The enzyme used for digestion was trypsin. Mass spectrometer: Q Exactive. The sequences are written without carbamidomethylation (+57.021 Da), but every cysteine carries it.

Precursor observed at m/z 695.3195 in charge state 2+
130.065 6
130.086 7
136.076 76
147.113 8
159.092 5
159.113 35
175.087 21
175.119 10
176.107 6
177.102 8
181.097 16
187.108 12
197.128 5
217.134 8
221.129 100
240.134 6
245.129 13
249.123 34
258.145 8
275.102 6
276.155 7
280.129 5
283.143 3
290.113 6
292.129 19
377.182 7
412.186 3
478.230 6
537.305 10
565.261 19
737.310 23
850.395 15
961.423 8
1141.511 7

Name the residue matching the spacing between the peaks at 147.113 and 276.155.
Measured gap 129.042 versus residue mass 129.043: a match to glutamate (E).

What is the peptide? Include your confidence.
  TFYQIGDSW(ox)EK 0.90

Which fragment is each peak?
221.129 -> a2+, 136.076 -> immonium Y, 249.123 -> b2+, 737.310 -> y6+, 292.129 -> internal YQ, 565.261 -> y4+, 850.395 -> y7+, 258.145 -> y2-H2O+, 147.113 -> y1+, 961.423 -> y8-NH3+, 276.155 -> y2+, 1141.511 -> y9+, 130.086 -> y1-NH3+, 290.113 -> internal SW(ox), 478.230 -> y3+, 159.092 -> immonium W, 412.186 -> b3+